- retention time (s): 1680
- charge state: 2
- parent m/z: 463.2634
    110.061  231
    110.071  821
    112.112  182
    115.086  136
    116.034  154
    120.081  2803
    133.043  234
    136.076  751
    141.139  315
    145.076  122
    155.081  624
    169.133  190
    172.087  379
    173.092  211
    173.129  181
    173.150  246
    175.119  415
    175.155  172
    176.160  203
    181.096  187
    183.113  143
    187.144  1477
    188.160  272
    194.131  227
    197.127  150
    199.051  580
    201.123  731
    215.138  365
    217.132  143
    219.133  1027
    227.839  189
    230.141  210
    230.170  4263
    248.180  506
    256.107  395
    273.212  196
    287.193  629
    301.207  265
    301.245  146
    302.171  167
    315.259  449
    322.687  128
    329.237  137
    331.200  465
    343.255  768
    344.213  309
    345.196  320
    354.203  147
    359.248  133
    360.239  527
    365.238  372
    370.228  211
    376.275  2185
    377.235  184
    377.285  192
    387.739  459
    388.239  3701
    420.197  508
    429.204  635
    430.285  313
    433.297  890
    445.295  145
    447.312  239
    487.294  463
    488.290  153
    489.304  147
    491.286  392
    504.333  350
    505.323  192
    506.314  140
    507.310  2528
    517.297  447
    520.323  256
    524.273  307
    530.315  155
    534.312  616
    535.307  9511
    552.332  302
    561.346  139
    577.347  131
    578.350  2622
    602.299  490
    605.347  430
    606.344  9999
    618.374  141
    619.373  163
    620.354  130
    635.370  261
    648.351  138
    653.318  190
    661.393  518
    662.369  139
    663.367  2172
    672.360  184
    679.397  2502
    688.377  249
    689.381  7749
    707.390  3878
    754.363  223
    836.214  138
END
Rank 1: (tmt)-GTFATLS (confidence 85%); else anything else (confidence 15%)
Mods: a TMT 6/10/11-plex tag on the N-terminus
Theoretical neutral mass: 924.5119 Da
Bond coverage: 5 of 6
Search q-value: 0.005
Taxon: Homo sapiens
Interpreted peaks:
| m/z | ion |
|---|---|
| 219.133 | y2+ |
| 287.193 | b1+ |
| 388.239 | b2+ |
| 535.307 | b3+ |
| 606.344 | b4+ |
| 707.390 | b5+ |
| 201.123 | y2-H2O+ |
| 302.171 | y3-H2O+ |
| 370.228 | b2-H2O+ |
| 517.297 | b3-H2O+ |
| 689.381 | b5-H2O+ |
| 507.310 | a3+ |
| 578.350 | a4+ |
| 679.397 | a5+ |
| 155.081 | internal AT-H2O |
| 173.092 | internal AT |
| 187.144 | internal TL-CO |
| 197.127 | internal TL-H2O |
| 215.138 | internal TL |
| 120.081 | imm(F) |
| 230.170 | intact tag |

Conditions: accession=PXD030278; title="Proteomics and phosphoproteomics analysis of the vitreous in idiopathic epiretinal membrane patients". The sample originates from Homo sapiens. Protease used: trypsin. The measurements used Orbitrap Exploris 480 as the mass spectrometer and HCD for fragmentation.